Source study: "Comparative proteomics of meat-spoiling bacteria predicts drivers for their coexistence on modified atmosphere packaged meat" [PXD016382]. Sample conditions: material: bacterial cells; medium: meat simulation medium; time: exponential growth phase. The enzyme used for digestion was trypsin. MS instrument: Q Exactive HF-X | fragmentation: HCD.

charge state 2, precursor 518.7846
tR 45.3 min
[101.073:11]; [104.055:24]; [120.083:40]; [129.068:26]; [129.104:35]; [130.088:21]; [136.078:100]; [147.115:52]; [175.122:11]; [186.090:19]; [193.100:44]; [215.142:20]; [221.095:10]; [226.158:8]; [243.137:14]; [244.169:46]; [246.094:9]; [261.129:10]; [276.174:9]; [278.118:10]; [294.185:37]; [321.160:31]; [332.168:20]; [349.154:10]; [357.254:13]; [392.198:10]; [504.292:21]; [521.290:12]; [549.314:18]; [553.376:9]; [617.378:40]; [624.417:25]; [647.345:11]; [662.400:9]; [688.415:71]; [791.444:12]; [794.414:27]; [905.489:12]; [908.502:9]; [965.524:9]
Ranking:
#1 AGGYAIM[Oxidation]LPK	0.99
Modified residues: oxidation on M7
Elemental formula: C47H77N11O13S
Calculated monoisotopic mass: 1035.5423 Da
Mass error: +11.9 ppm
Intensity explained: 73%
Bond coverage: 9 of 9
Measured neutral mass: 1035.555 Da
Ion assignments: 147.115 y1 +K | 244.169 y2 +P | 357.254 y3 +L | 504.292 y4 +M[Oxidation] | 617.378 y5 +I | 688.415 y6 +A | 908.502 y8 +GY | 965.524 y9 +G | 129.068 b2 +AG | 186.090 b3 +G | 349.154 b4 +Y | 129.104 y1-H2O | 130.088 y1-NH3 | 226.158 y2-H2O | 553.376 y5-CH4SO | 624.417 y6-CH4SO | 101.073 a2 | 321.160 a4 | 193.100 internal GY-CO | 221.095 internal GY | 261.129 internal IM[Oxidation] | 278.118 internal GGY | 332.168 internal AIM[Oxidation] | 104.055 imm(M) | 136.078 imm(Y)
Likely also present: MNEIMSLAK [z=2] - 246.094 b2 | 549.314 y5 | 662.400 y6 | 791.444 y7 | 905.489 y8